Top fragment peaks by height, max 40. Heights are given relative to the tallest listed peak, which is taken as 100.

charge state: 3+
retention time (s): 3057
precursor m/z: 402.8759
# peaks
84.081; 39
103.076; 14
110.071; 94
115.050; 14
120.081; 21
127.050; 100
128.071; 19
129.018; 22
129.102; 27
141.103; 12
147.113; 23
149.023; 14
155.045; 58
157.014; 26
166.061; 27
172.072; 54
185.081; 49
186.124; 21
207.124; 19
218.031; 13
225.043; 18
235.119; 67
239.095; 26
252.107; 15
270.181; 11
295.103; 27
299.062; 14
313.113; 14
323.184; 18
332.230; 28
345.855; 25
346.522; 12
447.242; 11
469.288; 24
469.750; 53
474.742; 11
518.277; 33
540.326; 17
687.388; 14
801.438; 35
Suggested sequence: GNPHNFAHK[Carbamidomethyl]K
Probability correct: 0.80
Other contenders: GNPHNFAH[Carbamidomethyl]KK, 0.10
The fragments leave the site open.
Source protein: Heme oxygenase HugZ (hugZ, O25087) | Position in protein: 242-251 | Measured neutral mass: 1205.606 Da
Fragment ions, assuming the first: 84.081 immonium K-NH3, 110.071 immonium H, 120.081 immonium F, 129.102 y(1)-H2O, 147.113 y(1), 155.045 b(2)-NH3, 172.072 b(2), 207.124 int(PH-CO), 235.119 int(PH), 252.107 b(5)-NH3^2+, 323.184 int(HK[Carbamidomethyl]), 332.230 y(2), 345.855 y(8)^3+, 469.288 y(3), 469.750 y(7)^2+, 518.277 y(8)^2+, 540.326 y(4), 687.388 y(5), 801.438 y(6)

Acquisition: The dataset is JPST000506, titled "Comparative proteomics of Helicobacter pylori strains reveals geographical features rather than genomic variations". Experimental condition: organism: Helicobacter pylori. Peptides were produced with trypsin as the protease.